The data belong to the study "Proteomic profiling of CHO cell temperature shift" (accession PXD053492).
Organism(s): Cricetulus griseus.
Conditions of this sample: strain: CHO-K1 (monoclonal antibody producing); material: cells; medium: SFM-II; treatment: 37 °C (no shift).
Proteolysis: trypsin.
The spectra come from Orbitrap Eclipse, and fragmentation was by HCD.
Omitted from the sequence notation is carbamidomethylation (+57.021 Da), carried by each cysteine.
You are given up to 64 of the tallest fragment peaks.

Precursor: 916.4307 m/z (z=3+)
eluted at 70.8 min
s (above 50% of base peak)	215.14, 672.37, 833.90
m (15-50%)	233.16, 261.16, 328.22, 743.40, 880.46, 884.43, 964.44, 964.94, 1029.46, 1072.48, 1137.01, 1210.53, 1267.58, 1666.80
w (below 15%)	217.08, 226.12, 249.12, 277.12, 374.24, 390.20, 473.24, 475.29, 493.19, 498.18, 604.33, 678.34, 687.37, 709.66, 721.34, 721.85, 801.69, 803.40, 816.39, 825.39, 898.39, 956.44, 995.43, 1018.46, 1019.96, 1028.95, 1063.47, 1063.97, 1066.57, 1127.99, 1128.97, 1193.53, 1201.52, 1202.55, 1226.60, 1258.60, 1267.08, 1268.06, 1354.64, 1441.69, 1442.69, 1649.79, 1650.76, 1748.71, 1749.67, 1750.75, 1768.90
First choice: TLIFESECTPQSQCSVHAPSNLNK
Confidence: 99%
Modifications: only the fixed ones; Molecular formula: C115H183N33O41S2; Theoretical neutral mass: 2746.2691 Da; Matched intensity: 85%; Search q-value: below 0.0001; Precursor neutral mass: 2746.270 Da; Residues the ladder does not order: T1-L2, P10-Q11, S15-V16, P19-N21, N23-K24
What each peak is:
| m/z | ion |
|---|---|
| 261.16 | y2+ |
| 374.24 | y3+ |
| 672.37 | y6+ |
| 743.40 | y7+ |
| 880.46 | y8+ |
| 1066.57 | y10+ |
| 1226.60 | y11+ |
| 1354.64 | y12+ |
| 1441.69 | y13+ |
| 721.34 | y13++ |
| 1666.80 | y15+ |
| 833.90 | y15++ |
| 884.43 | y16++ |
| 964.44 | y17++ |
| 1028.95 | y18++ |
| 1072.48 | y19++ |
| 1137.01 | y20++ |
| 1210.53 | y21++ |
| 1267.08 | y22++ |
| 215.14 | b2+ |
| 328.22 | b3+ |
| 475.29 | b4+ |
| 604.33 | b5+ |
| 1649.79 | y15-NH3+ |
| 825.39 | y15-NH3++ |
| 1019.96 | y18-H2O++ |
| 1063.97 | y19-NH3++ |
| 1127.99 | y20-H2O++ |
| 1201.52 | y21-H2O++ |
| 1063.47 | b9-H2O+ |
| 1750.75 | b15-H2O+ |
| 1029.46 | b18-H2O++ |
| 217.08 | internal ES |
| 226.12 | internal PQ |
| 249.12 | internal FE-CO |
| 277.12 | internal FE |
| 390.20 | internal IFE |
| 493.19 | internal FESE |
| 964.94 | y17++ M+1 |
| 1267.58 | y22++ M+1 |
| 1442.69 | y13+ M+1 |